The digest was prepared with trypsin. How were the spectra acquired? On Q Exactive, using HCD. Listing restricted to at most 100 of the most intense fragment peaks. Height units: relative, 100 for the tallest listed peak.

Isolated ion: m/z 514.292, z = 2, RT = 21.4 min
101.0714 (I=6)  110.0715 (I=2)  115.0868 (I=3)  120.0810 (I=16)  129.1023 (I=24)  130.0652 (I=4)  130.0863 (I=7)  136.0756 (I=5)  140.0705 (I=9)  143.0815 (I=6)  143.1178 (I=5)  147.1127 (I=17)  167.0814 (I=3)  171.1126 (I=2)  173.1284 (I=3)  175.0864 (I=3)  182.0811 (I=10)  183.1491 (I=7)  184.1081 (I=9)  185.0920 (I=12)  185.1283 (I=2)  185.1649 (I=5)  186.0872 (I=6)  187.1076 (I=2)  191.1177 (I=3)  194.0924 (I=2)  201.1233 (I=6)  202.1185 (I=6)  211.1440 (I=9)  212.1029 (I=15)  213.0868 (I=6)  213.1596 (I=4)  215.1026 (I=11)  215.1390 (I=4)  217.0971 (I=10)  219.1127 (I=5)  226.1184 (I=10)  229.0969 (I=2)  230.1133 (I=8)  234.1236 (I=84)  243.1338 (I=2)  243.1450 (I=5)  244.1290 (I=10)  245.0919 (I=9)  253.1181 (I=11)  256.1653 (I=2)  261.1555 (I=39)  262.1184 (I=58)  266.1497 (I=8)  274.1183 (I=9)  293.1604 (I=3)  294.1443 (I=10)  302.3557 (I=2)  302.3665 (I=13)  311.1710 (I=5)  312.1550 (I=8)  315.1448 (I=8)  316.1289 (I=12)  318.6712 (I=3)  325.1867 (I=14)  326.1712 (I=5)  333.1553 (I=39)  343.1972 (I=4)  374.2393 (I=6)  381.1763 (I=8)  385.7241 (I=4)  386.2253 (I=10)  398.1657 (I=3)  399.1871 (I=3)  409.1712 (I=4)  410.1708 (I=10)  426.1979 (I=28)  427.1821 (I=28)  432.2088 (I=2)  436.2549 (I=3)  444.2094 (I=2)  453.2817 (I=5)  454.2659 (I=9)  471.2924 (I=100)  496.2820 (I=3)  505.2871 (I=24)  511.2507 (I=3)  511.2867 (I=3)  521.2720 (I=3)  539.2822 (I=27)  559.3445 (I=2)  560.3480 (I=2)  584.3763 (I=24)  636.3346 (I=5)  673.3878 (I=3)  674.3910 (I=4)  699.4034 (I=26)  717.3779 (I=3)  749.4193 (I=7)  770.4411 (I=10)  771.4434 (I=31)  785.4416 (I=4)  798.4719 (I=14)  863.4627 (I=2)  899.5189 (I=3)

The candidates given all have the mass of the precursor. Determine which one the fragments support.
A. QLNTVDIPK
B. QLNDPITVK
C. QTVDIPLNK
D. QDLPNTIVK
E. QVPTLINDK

Best fit: C
Matching the b and y ions to the spectrum gives 2 for A, 2 for B, 10 for C, 2 for D and 3 for E.

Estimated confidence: almost certain
Assignments: [(101.0714, "a1"), (129.1023, "y1-H2O"), (130.0863, "y1-NH3"), (147.1127, "y1"), (173.1284, "int TV-CO"), (183.1491, "int IP-CO"), (187.1076, "int VD-CO"), (201.1233, "int TV"), (202.1185, "a2"), (211.1440, "int IP"), (212.1029, "b2-H2O"), (213.0868, "b2-NH3"), (215.1026, "int VD"), (230.1133, "b2"), (243.1450, "y2-H2O"), (244.1290, "y2-NH3"), (261.1555, "y2"), (311.1710, "b3-H2O"), (312.1550, "b3-NH3"), (325.1867, "int PLN"), (326.1712, "int DIP"), (374.2393, "y3"), (426.1979, "b4-H2O"), (427.1821, "b4-NH3"), (444.2094, "b4"), (453.2817, "y4-H2O"), (454.2659, "y4-NH3"), (471.2924, "y4"), (505.2871, "prec-H2O²⁺"), (539.2822, "b5-H2O"), (584.3763, "y5"), (636.3346, "b6-H2O"), (699.4034, "y6"), (749.4193, "b7-H2O"), (798.4719, "y7"), (863.4627, "b8-H2O"), (899.5189, "y8")]